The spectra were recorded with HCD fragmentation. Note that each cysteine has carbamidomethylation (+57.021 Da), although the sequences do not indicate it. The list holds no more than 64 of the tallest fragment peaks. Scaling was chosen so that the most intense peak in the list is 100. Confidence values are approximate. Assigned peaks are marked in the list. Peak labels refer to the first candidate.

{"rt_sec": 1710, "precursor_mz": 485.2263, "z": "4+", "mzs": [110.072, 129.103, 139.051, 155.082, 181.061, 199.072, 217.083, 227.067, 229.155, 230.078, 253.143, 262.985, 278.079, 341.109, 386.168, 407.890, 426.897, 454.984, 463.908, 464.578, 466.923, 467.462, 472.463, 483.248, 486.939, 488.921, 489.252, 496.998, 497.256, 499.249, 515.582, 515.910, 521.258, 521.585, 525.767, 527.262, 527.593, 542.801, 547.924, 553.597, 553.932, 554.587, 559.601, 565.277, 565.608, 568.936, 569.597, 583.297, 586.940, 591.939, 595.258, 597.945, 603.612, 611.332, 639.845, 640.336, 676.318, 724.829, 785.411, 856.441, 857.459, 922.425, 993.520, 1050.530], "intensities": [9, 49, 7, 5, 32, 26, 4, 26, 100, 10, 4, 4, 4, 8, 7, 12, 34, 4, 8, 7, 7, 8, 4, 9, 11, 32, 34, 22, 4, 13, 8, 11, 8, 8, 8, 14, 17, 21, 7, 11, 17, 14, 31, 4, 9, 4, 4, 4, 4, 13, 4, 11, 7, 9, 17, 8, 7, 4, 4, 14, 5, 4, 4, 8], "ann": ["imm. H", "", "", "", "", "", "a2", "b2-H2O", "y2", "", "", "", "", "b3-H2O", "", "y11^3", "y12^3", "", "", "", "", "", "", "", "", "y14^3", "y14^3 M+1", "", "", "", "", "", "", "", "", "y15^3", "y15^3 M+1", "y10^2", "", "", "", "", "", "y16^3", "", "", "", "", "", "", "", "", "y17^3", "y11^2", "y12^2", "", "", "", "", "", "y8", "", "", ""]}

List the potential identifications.
EDNDGEGHARPQSGMKPL (almost certain)

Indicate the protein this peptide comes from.
Diphthine methyltransferase (DPH7, Q9BTV6), residues 382 to 399.

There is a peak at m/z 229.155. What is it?
The peak at m/z 229.155 comes from y2, that is, the last 2 residues (PL), charge 1+.